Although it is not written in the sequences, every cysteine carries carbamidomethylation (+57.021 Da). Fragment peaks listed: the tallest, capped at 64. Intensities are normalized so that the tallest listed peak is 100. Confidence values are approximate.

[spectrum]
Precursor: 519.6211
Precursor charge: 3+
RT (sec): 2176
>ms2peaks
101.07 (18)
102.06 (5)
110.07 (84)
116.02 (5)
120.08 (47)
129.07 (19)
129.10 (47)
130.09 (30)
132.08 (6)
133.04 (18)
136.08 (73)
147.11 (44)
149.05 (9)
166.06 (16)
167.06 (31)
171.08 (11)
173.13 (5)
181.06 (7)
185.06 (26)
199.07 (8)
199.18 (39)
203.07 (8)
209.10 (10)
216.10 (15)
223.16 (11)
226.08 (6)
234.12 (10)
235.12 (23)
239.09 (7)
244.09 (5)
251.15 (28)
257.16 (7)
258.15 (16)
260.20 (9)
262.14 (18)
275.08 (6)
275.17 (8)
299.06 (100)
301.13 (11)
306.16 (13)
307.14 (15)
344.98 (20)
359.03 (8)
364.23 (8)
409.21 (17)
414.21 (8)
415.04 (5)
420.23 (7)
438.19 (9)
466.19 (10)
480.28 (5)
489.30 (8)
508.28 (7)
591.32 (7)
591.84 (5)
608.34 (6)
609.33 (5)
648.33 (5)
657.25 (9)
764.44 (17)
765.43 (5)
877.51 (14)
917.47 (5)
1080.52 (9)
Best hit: LIIHYAQNDTLQK
Confidence in the match: 0.90
Molecular formula: C70H113N19O21
Calculated monoisotopic mass: 1555.8358 Da
Explained intensity: 38%
Backbone bonds with an ion: 5 of 12
Source protein: GAF domain/HD (TPE_2383, S5ZQC7)
Precursor neutral mass: 1555.841 Da
Stretches of unproven order: L1-H4, A6-D9, T10-L11
Peak annotations: imm H at 110.07, imm Y at 136.08, y1-18 at 129.10, y1 at 147.11, a2 at 199.18, y1-17 at 130.09, imm Q at 101.07, y2-17 at 258.15, y9 at 1080.52, y4 at 489.30, y2 at 275.17, int. IIH at 364.23, int. IHY at 414.21, y2-18 at 257.16, y8 at 917.47

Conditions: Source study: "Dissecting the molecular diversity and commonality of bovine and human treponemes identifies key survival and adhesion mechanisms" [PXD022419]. Sample details: organism: Treponema pedis; material: cell pellet. Proteins were digested with trypsin. Instrument of acquisition: Q Exactive.